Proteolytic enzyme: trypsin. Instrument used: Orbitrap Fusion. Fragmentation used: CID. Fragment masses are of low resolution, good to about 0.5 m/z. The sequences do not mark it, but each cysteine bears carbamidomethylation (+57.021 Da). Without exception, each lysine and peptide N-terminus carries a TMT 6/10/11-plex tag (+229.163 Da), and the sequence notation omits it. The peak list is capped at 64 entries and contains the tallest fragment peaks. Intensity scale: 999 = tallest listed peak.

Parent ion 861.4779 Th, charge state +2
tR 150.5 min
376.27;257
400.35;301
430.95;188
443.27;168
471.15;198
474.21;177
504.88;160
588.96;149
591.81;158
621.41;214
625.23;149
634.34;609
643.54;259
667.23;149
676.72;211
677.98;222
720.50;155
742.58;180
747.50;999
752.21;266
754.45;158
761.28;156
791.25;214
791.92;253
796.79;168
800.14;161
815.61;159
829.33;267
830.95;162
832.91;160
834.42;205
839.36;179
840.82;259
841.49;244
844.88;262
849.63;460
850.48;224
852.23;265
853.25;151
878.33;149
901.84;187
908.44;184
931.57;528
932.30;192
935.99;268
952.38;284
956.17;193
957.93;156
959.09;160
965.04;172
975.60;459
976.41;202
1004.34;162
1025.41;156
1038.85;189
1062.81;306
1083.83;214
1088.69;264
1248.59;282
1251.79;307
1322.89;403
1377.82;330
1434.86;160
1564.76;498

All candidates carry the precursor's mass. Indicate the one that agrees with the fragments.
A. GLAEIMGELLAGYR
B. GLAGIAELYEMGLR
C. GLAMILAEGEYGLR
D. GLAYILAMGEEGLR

Chosen: D (GLAYILAMGEEGLR). Count of matched b and y ions: 8 for A, 7 for B, 6 for C and 15 for D.

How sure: firm
Assignments: 400.35 b(2), 443.27 a(3), 471.15 b(3), 474.21 y(4), 634.34 b(4), 747.50 b(5), 791.25 y(7), 931.57 b(7), 975.60 y(9), 976.41 y(9) 13C, 1062.81 b(8), 1088.69 y(10), 1248.59 b(10), 1251.79 y(11), 1322.89 y(12), 1377.82 b(11), 1434.86 b(12)